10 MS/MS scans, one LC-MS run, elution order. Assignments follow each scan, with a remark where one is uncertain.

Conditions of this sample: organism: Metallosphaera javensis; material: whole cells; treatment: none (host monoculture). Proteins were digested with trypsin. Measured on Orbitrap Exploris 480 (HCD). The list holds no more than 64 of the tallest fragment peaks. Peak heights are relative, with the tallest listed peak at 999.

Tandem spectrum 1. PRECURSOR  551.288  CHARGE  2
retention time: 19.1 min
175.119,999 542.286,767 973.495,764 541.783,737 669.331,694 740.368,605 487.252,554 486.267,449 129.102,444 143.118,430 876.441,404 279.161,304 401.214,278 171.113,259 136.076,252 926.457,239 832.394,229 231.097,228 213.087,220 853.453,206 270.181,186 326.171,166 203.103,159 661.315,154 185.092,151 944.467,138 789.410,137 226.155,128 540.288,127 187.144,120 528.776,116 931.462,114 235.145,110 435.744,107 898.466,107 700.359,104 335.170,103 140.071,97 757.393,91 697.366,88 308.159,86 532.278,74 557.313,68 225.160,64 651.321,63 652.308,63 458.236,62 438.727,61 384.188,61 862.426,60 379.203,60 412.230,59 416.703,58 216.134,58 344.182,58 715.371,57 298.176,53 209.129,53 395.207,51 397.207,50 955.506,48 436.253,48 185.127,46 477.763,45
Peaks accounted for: 129.102 -> y1-H2O | 136.076 -> Y immonium | 143.118 -> a2 | 171.113 -> b2 | 216.134 -> y2-H2O | 270.181 -> b3 | 335.170 -> y6(2+) | 416.703 -> y7(2+) | 458.236 -> y4 | 542.286 -> precursor-H2O(2+) | 651.321 -> y6-H2O | 652.308 -> y6-NH3 | 669.331 -> y6 | 832.394 -> y7 | 931.462 -> y8
Interpretation: GIVYPNHSSK (good, 90%)
Modifications: none
Theoretical neutral mass: 1100.5615 Da
Bond coverage: 4 of 9
Precursor neutral mass: 1100.561 Da

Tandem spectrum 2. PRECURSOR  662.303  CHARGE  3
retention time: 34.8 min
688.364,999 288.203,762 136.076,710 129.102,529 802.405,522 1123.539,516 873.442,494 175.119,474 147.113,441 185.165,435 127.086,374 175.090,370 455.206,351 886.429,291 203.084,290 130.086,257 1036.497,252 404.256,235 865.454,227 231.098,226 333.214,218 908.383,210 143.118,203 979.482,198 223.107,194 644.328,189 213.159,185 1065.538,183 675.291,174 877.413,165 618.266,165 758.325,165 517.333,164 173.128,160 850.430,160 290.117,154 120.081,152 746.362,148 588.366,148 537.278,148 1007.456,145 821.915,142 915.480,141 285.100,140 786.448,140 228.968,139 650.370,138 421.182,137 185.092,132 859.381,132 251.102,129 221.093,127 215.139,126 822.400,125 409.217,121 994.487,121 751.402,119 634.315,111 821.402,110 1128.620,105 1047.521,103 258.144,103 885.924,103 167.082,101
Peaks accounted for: 129.102 -> y1-H2O | 130.086 -> y1-NH3 | 136.076 -> Y immonium | 147.113 -> y1 | 258.144 -> internal ASV | 285.100 -> b2 | 333.214 -> y3 | 404.256 -> y4 | 455.206 -> b4 | 517.333 -> y5 | 588.366 -> y6 | 618.266 -> b5 | 675.291 -> b6 | 758.325 -> b7-H2O | 850.430 -> y8 | 859.381 -> b8-H2O | 915.480 -> y9-CH4SO | 979.482 -> y9
Interpretation: HM[+15.9949]AVYGTTEEDM[+15.9949]ALASVK (firm, 99%)
Modifications: oxidation on M2 and oxidation on M12
Theoretical neutral mass: 1983.8918 Da
Bond coverage: 11 of 17
Precursor neutral mass: 1983.887 Da

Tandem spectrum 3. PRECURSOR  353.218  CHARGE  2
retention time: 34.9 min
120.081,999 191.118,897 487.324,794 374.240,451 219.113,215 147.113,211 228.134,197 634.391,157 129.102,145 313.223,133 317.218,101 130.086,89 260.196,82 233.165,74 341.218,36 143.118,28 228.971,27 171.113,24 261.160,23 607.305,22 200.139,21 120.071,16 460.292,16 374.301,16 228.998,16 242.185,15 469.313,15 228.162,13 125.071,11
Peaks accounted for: 120.081 -> F immonium | 129.102 -> y1-H2O | 130.086 -> y1-NH3 | 143.118 -> internal LG-CO | 147.113 -> y1 | 171.113 -> internal LG | 191.118 -> a2 | 219.113 -> b2 | 228.134 -> internal LGG | 233.165 -> internal FL-CO | 242.185 -> y2-H2O | 260.196 -> y2 | 261.160 -> internal FL | 317.218 -> y3 | 341.218 -> internal LGGL | 374.240 -> y4 | 487.324 -> y5 | 634.391 -> y6
Interpretation: AFLGGLK (firm, 99%)
Modifications: none
Theoretical neutral mass: 704.4221 Da
Bond coverage: 6 of 6
Precursor neutral mass: 704.421 Da

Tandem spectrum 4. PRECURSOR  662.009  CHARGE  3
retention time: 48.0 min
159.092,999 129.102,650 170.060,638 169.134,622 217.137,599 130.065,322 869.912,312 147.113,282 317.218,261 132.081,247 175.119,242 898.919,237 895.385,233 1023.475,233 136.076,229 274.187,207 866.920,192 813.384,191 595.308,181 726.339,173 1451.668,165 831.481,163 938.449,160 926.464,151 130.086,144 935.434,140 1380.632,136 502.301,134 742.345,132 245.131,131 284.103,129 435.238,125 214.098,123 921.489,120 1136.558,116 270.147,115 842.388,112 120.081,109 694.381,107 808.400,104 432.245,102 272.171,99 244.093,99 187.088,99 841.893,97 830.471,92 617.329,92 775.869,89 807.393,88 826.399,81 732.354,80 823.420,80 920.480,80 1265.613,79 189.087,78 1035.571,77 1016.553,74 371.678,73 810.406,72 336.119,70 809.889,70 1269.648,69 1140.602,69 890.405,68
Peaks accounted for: 175.119 -> y1 | 371.678 -> y6(2+) | 742.345 -> y6 | 813.384 -> y7 | 926.464 -> y8 | 1140.602 -> y10 | 1269.648 -> y11
Interpretation: VKDQMLETILAHEDVSR (good, 90%)
Modifications: none
Theoretical neutral mass: 1983.0095 Da
Bond coverage: 6 of 16
Precursor neutral mass: 1983.005 Da

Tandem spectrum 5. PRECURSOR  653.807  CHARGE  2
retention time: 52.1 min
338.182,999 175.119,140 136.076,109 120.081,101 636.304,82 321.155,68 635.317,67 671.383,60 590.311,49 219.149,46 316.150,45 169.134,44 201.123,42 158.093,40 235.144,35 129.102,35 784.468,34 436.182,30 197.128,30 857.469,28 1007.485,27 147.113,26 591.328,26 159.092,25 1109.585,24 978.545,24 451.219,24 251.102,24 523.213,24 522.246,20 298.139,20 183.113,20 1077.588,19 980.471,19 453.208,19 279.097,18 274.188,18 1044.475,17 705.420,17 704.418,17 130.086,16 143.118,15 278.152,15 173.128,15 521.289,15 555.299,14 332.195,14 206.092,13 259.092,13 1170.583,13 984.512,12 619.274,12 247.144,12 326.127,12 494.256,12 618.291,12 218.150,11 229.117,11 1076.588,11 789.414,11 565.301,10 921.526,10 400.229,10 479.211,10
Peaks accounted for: 129.102 -> y1-H2O | 130.086 -> y1-NH3 | 136.076 -> Y immonium | 147.113 -> y1 | 235.144 -> a2 | 278.152 -> y2 | 980.471 -> y8-CH4SO | 1044.475 -> y8
Interpretation: VYDVM[+15.9949]EYLMK (good, 85%)
Modifications: oxidation on M5
Theoretical neutral mass: 1305.5985 Da
Bond coverage: 3 of 9
Precursor neutral mass: 1305.599 Da

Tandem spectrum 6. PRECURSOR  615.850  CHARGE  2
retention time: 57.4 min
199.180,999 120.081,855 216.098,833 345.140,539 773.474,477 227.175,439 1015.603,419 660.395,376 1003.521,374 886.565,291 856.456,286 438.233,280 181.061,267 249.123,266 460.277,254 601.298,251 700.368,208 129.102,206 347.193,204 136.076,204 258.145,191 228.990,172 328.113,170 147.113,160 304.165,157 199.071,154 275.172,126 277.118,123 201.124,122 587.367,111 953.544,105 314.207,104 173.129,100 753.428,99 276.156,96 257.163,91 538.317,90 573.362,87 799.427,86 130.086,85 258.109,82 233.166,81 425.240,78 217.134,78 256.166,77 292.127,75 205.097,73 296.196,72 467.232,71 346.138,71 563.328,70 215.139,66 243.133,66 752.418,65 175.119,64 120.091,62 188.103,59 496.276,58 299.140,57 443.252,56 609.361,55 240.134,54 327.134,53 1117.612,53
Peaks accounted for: 129.102 -> y1-H2O | 130.086 -> y1-NH3 | 147.113 -> y1 | 188.103 -> a2 | 199.071 -> b2-NH3 | 216.098 -> b2 | 258.145 -> y2-H2O | 276.156 -> y2 | 296.196 -> internal ILS-H2O | 314.207 -> internal ILS | 327.134 -> b3-H2O | 328.113 -> b3-NH3 | 345.140 -> b3 | 347.193 -> y3 | 443.252 -> y4-NH3 | 460.277 -> y4 | 563.328 -> y10-H2O(2+) | 573.362 -> y5 | 660.395 -> y6 | 773.474 -> y7 | 886.565 -> y8 | 1015.603 -> y9
Interpretation: SQEILSILAEK (firm, 99%)
Modifications: none
Theoretical neutral mass: 1229.6867 Da
Bond coverage: 9 of 10
Precursor neutral mass: 1229.685 Da

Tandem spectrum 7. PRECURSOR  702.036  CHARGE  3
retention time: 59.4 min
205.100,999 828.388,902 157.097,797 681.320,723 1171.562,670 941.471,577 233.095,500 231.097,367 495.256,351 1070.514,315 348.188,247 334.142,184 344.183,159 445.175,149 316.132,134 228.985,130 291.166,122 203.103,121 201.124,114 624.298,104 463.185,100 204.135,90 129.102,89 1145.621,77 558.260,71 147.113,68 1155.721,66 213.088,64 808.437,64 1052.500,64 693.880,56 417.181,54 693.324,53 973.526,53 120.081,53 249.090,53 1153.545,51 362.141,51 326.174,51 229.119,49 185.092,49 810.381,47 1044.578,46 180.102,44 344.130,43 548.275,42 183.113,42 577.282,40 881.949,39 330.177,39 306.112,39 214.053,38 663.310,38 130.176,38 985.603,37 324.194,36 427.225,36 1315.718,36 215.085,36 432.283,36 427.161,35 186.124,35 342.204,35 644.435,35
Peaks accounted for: 129.102 -> y1-H2O | 147.113 -> y1 | 201.124 -> a2 | 203.103 -> y3(2+) | 229.119 -> b2 | 324.194 -> b3-H2O | 342.204 -> b3 | 693.880 -> y13(2+) | 808.437 -> y15(2+) | 828.388 -> b8-H2O | 881.949 -> y16(2+) | 941.471 -> b9-H2O | 973.526 -> y8 | 1044.578 -> y9 | 1145.621 -> y10 | 1315.718 -> b13
Interpretation: EVLM[+15.9949]TQAGITAAIDRLEEK (firm, 99%)
Modifications: oxidation on M4
Theoretical neutral mass: 2103.0882 Da
Bond coverage: 10 of 18
Precursor neutral mass: 2103.086 Da
Likely co-fragmented peptide: TMTELFGEFGSGK, 2+, precursor 702.33. Ions: 204.135 -> y2 | 233.095 -> b2 | 291.166 -> y3 | 334.142 -> b3 | 348.188 -> y4 | 463.185 -> b4 | 495.256 -> y5 | 624.298 -> y6 | 681.320 -> y7 | 1070.514 -> y10 | 1171.562 -> y11

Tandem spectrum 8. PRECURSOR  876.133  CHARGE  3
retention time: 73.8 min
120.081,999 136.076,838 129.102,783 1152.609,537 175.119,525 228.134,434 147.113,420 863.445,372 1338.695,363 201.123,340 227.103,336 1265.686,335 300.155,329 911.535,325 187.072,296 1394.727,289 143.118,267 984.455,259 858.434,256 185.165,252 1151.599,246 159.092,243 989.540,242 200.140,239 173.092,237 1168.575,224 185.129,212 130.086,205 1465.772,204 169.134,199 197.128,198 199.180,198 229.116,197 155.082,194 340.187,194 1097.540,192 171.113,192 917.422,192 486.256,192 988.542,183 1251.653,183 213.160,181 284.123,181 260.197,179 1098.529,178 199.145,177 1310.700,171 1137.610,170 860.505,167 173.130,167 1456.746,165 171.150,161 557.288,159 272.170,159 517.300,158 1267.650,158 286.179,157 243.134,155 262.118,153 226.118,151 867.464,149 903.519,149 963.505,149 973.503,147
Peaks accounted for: 120.081 -> F immonium | 129.102 -> y1-H2O | 130.086 -> y1-NH3 | 147.113 -> y1 | 200.140 -> a2 | 201.123 -> y4-NH3(2+) | 228.134 -> b2 | 260.197 -> y2 | 863.445 -> y17(2+) | 963.505 -> y19(2+) | 1456.746 -> y14
Interpretation: LNVNFISIPTAPSHDGITSPFASIK (good, 90%)
Modifications: none
Theoretical neutral mass: 2625.3803 Da
Bond coverage: 6 of 24
Precursor neutral mass: 2625.377 Da

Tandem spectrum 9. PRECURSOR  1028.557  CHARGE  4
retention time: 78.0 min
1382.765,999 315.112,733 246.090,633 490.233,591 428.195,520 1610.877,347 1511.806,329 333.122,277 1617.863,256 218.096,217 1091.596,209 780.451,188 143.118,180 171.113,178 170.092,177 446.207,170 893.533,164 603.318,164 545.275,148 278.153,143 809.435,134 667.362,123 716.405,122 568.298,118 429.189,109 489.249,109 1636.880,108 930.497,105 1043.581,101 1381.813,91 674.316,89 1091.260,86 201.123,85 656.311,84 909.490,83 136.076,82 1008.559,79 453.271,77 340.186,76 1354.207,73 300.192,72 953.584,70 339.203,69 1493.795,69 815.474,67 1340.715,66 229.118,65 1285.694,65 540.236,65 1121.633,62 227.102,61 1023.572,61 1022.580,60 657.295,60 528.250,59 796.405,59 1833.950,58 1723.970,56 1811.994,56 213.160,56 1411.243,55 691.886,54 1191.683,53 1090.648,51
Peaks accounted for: 136.076 -> Y immonium | 143.118 -> a2 | 171.113 -> b2 | 809.435 -> y13(2+) | 953.584 -> y7 | 1090.648 -> y8 | 1091.260 -> y28(3+) | 1091.596 -> y28(3+) isotope | 1191.683 -> y9 | 1354.207 -> y23(2+) | 1617.863 -> y13
Interpretation: AVIGGNTGGIPLQIIHGYTGFLVNTPEEATHYLIYLLR (tentative, 60%)
Precursor neutral mass: 4110.199 Da

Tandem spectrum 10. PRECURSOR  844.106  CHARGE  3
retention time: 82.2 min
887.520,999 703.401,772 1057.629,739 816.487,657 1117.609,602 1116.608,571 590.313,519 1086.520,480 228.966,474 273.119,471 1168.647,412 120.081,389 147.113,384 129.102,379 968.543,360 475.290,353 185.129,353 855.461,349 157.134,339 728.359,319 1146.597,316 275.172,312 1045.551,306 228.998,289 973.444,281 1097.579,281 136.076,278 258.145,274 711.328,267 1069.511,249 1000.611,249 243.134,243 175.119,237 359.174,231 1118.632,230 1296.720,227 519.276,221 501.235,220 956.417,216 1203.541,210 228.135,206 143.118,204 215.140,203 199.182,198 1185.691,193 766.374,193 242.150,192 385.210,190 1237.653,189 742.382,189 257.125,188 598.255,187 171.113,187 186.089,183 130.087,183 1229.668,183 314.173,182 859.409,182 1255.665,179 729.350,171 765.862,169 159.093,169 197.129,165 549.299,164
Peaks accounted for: 129.102 -> y1-H2O | 130.087 -> y1-NH3 | 143.118 -> internal GL-CO | 147.113 -> y1 | 157.134 -> internal LA-CO | 171.113 -> internal GL | 185.129 -> internal LA | 186.089 -> internal GQ | 228.135 -> internal NL | 242.150 -> internal QL | 257.125 -> internal QQ | 258.145 -> y2-NH3 | 273.119 -> b3 | 275.172 -> y2 | 359.174 -> internal NLM | 475.290 -> y4 | 501.235 -> b5 | 590.313 -> y5 | 598.255 -> b6-NH3 | 703.401 -> y6 | 711.328 -> b7-NH3 | 728.359 -> b7 | 816.487 -> y7 | 859.409 -> b8 | 887.520 -> y8 | 956.417 -> b9-NH3 | 973.444 -> b9 | 1000.611 -> y9 | 1057.629 -> y10 | 1069.511 -> b10-NH3 | 1086.520 -> b10 | 1168.647 -> y11-NH3 | 1185.691 -> y11 | 1296.720 -> y12-NH3
Interpretation: SGQLDNLMNLMQQGLALLDTVQK (firm, 99%)
Modifications: none
Theoretical neutral mass: 2529.2931 Da
Bond coverage: 16 of 22
Precursor neutral mass: 2529.296 Da
Likely co-fragmented peptide: VIREEDLLEASMTGDLQLSVADK, 3+, precursor 844.77. Ions: 519.276 -> y5 | 855.461 -> b7 | 968.543 -> b8 | 1045.551 -> y10 | 1146.597 -> y11 | 1255.665 -> b11